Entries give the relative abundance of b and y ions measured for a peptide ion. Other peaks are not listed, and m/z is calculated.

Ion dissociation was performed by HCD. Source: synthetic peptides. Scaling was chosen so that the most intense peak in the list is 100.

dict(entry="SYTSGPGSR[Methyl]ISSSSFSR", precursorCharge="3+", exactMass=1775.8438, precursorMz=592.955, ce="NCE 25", data={
    251.103: (16, "b2"),
    352.150: (5, "b3"),
    564.294: (2, "y10²⁺"),
    592.805: (9, "y11²⁺"),
    641.331: (26, "y12²⁺"),
    669.842: (33, "y13²⁺"),
    713.358: (48, "y14²⁺"),
    757.348: (1, "y7"),
    763.882: (100, "y15²⁺")
})

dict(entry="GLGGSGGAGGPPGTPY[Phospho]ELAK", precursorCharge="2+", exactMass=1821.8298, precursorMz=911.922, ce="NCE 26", data={
    147.113: (14, "y1"),
    171.113: (1, "b2"),
    218.150: (11, "y2"),
    285.156: (2, "b4"),
    331.234: (8, "y3"),
    372.188: (3, "b5"),
    429.209: (3, "b6"),
    460.277: (3, "y4"),
    486.231: (2, "b7"),
    557.268: (16, "b8"),
    576.770: (16, "y10²⁺"),
    605.281: (2, "y11²⁺"),
    614.289: (9, "b9"),
    671.311: (29, "b10"),
    697.821: (3, "y14²⁺"),
    726.332: (12, "y15²⁺"),
    768.363: (3, "b11"),
    769.848: (10, "y16²⁺"),
    798.359: (11, "y17²⁺"),
    800.359: (83, "y6"),
    826.869: (42, "y18²⁺"),
    883.411: (3, "y19²⁺"),
    901.407: (14, "y7"),
    922.438: (6, "b13"),
    958.428: (14, "y8"),
    1023.485: (27, "b14"),
    1055.481: (30, "y9"),
    1152.534: (100, "y10"),
    1209.555: (36, "y11"),
    1266.577: (66, "y12"),
    1337.614: (12, "y13"),
    1363.568: (2, "b16"),
    1394.635: (9, "y14"),
    1451.657: (8, "y15"),
    1492.610: (2, "b17"),
    1605.694: (2, "b18"),
    1676.732: (2, "b19")
})

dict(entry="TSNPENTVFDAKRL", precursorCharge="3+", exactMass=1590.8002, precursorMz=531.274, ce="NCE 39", data={
    132.102: (3, "y1"),
    189.087: (32, "b2"),
    244.171: (19, "y4²⁺"),
    288.203: (17, "y2"),
    301.685: (5, "y5²⁺"),
    303.130: (3, "b3"),
    375.219: (14, "y6²⁺"),
    400.183: (2, "b4"),
    416.298: (14, "y3"),
    424.753: (5, "y7²⁺"),
    475.277: (4, "y8²⁺"),
    487.335: (80, "y4"),
    529.225: (2, "b5"),
    532.298: (7, "y9²⁺"),
    596.820: (5, "y10²⁺"),
    602.362: (45, "y5"),
    643.268: (2, "b6"),
    645.346: (14, "y11²⁺"),
    749.430: (100, "y6"),
    848.499: (30, "y7"),
    949.547: (22, "y8"),
    1063.589: (33, "y9"),
    1192.632: (16, "y10"),
    1289.685: (3, "y11")
})

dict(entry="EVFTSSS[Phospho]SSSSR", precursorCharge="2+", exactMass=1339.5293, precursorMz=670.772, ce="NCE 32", data={
    175.119: (27, "y1"),
    229.118: (88, "b2"),
    262.151: (16, "y2"),
    349.183: (9, "y3"),
    376.187: (15, "b3"),
    432.658: (11, "y8²⁺"),
    436.215: (20, "y4"),
    477.234: (9, "b4"),
    483.182: (9, "y9²⁺"),
    523.247: (53, "y5"),
    556.716: (11, "y10²⁺"),
    690.245: (20, "y6"),
    777.277: (23, "y7"),
    864.310: (100, "y8"),
    965.357: (72, "y9"),
    1112.426: (41, "y10")
})

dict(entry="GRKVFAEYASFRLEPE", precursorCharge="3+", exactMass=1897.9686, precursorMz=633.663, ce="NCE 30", data={
    148.060: (14, "y1"),
    245.113: (100, "y2"),
    394.724: (3, "b7²⁺"),
    441.293: (2, "b4"),
    476.256: (4, "b8²⁺"),
    511.775: (2, "b9²⁺"),
    588.362: (2, "b5"),
    643.341: (2, "y5"),
    659.399: (3, "b6"),
    706.875: (3, "b12²⁺"),
    763.417: (3, "b13²⁺"),
    788.441: (8, "b7"),
    790.409: (6, "y6"),
    827.939: (37, "b14²⁺"),
    843.430: (2, "y14²⁺"),
    877.441: (18, "y7"),
    948.479: (10, "y8"),
    951.505: (2, "b8"),
    1022.542: (19, "b9"),
    1111.542: (4, "y9")
})

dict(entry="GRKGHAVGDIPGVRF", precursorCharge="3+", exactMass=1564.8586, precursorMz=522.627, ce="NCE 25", data={
    166.086: (2, "y1"),
    268.656: (7, "b5²⁺"),
    288.169: (23, "y5²⁺"),
    304.175: (22, "b6²⁺"),
    344.711: (5, "y6²⁺"),
    353.709: (57, "b7²⁺"),
    382.220: (9, "b8²⁺"),
    430.735: (3, "y8²⁺"),
    439.733: (48, "b9²⁺"),
    478.277: (4, "y4"),
    480.269: (1, "y9²⁺"),
    496.275: (100, "b10²⁺"),
    536.305: (6, "b5"),
    544.802: (3, "b11²⁺"),
    575.330: (74, "y5"),
    607.342: (3, "b6"),
    688.414: (10, "y6"),
    803.441: (3, "y7"),
    860.462: (20, "y8"),
    878.459: (2, "b9"),
    959.531: (5, "y9"),
    991.543: (4, "b10"),
    1030.568: (1, "y10")
})

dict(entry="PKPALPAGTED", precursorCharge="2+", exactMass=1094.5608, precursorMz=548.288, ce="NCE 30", data={
    134.045: (27, "y1"),
    226.155: (55, "b2"),
    263.087: (12, "y2"),
    417.248: (12, "b9²⁺"),
    421.157: (10, "y4"),
    481.769: (35, "b10²⁺"),
    507.329: (45, "b5"),
    589.246: (100, "y6"),
    675.419: (15, "b7"),
    702.330: (8, "y7"),
    732.440: (15, "b8"),
    833.488: (25, "b9"),
    870.420: (38, "y9")
})

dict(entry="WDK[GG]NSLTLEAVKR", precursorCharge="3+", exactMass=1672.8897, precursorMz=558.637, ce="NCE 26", data={
    175.119: (18, "y1"),
    237.163: (7, "y4²⁺"),
    301.685: (18, "y5²⁺"),
    302.114: (16, "b2"),
    358.227: (41, "y6²⁺"),
    402.282: (19, "y3"),
    408.751: (39, "y7²⁺"),
    473.319: (50, "y4"),
    480.233: (19, "b7²⁺"),
    508.809: (14, "y9²⁺"),
    565.830: (46, "y10²⁺"),
    602.362: (96, "y5"),
    686.899: (73, "y11²⁺"),
    715.446: (58, "y6"),
    744.412: (100, "y12²⁺"),
    750.396: (19, "b12²⁺"),
    816.494: (78, "y7"),
    858.410: (24, "b6"),
    959.458: (23, "b7")
})

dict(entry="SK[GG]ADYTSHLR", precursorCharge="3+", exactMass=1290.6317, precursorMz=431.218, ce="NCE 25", data={
    175.119: (6, "y1"),
    213.135: (8, "y3²⁺"),
    256.651: (8, "y4²⁺"),
    288.203: (11, "y2"),
    307.174: (8, "y5²⁺"),
    330.177: (10, "b2"),
    388.706: (29, "y6²⁺"),
    401.214: (2, "b3"),
    425.262: (15, "y3"),
    446.220: (16, "y7²⁺"),
    481.738: (100, "y8²⁺"),
    512.294: (40, "y4"),
    516.241: (8, "b4"),
    602.807: (5, "y9²⁺"),
    613.342: (25, "y5"),
    679.305: (12, "b5"),
    776.405: (10, "y6"),
    780.352: (3, "b6"),
    891.432: (5, "y7"),
    962.469: (8, "y8")
})

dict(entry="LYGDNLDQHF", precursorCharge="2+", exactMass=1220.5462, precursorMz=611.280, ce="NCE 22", data={
    166.086: (2, "y1"),
    277.155: (31, "b2"),
    303.145: (5, "y2"),
    334.176: (4, "b3"),
    431.204: (5, "y3"),
    449.203: (5, "b4"),
    473.207: (2, "y8²⁺"),
    546.231: (19, "y4"),
    554.738: (26, "y9²⁺"),
    563.246: (2, "b5"),
    659.315: (9, "y5"),
    676.330: (2, "b6"),
    773.358: (11, "y6"),
    791.357: (3, "b7"),
    888.385: (7, "y7"),
    945.406: (100, "y8"),
    1108.469: (13, "y9")
})

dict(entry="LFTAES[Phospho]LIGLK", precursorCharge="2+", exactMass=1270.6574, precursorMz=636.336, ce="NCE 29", data={
    147.113: (17, "y1"),
    261.160: (59, "b2"),
    317.218: (49, "y3"),
    362.207: (14, "b3"),
    430.302: (10, "y4"),
    506.260: (9, "y9²⁺"),
    710.385: (13, "y6"),
    839.427: (15, "y7"),
    910.465: (39, "y8"),
    1011.512: (100, "y9"),
    1158.581: (10, "y10")
})

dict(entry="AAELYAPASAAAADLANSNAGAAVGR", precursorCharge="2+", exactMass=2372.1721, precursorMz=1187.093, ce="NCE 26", data={
    143.081: (3, "b2"),
    175.119: (1, "y1"),
    232.140: (20, "y2"),
    272.124: (14, "b3"),
    331.209: (7, "y3"),
    385.208: (16, "b4"),
    402.246: (9, "y4"),
    473.283: (2, "y5"),
    530.305: (8, "y6"),
    548.271: (22, "b5"),
    619.309: (36, "b6"),
    715.385: (5, "y8"),
    716.361: (3, "b7"),
    787.398: (4, "b8"),
    802.417: (11, "y9"),
    874.430: (5, "b9"),
    877.943: (46, "y20²⁺"),
    913.461: (16, "y21²⁺"),
    916.460: (19, "y10"),
    945.468: (7, "b10"),
    987.497: (20, "y11"),
    994.993: (4, "y22²⁺"),
    1016.505: (6, "b11"),
    1087.542: (5, "b12"),
    1100.581: (13, "y12"),
    1158.579: (4, "b13"),
    1215.608: (25, "y13"),
    1273.606: (2, "b14"),
    1286.645: (29, "y14"),
    1357.682: (25, "y15"),
    1386.690: (4, "b15"),
    1428.719: (27, "y16"),
    1457.727: (1, "b16"),
    1499.756: (14, "y17"),
    1586.788: (16, "y18"),
    1657.825: (4, "y19"),
    1754.878: (100, "y20"),
    1825.915: (22, "y21"),
    1988.978: (5, "y22")
})

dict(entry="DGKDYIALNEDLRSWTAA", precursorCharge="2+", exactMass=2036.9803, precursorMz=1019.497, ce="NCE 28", data={
    262.140: (3, "y3"),
    301.151: (15, "b3"),
    416.178: (44, "b4"),
    535.251: (2, "y5"),
    579.241: (45, "b5"),
    674.325: (7, "b12²⁺"),
    691.352: (12, "y6"),
    692.325: (50, "b6"),
    730.381: (2, "y13²⁺"),
    752.376: (4, "b13²⁺"),
    763.362: (27, "b7"),
    795.892: (4, "b14²⁺"),
    804.436: (43, "y7"),
    876.446: (22, "b8"),
    888.931: (15, "b15²⁺"),
    919.463: (14, "y8"),
    933.473: (11, "y16²⁺"),
    939.455: (27, "b16²⁺"),
    961.984: (26, "y17²⁺"),
    974.974: (24, "b17²⁺"),
    990.489: (5, "b9"),
    1048.506: (15, "y9"),
    1119.532: (4, "b10"),
    1162.549: (55, "y10"),
    1234.559: (12, "b11"),
    1275.633: (42, "y11"),
    1346.670: (100, "y12"),
    1347.643: (37, "b12"),
    1459.754: (27, "y13"),
    1503.744: (3, "b13"),
    1622.817: (11, "y14"),
    1737.844: (9, "y15")
})

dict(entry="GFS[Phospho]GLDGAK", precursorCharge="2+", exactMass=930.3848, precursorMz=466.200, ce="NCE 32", data={
    147.113: (57, "y1"),
    205.097: (40, "b2"),
    218.150: (15, "y2"),
    252.145: (4, "y5²⁺"),
    275.171: (100, "y3"),
    372.096: (4, "b3"),
    390.198: (74, "y4"),
    437.689: (4, "y8²⁺"),
    503.282: (31, "y5"),
    560.304: (77, "y6"),
    727.302: (42, "y7")
})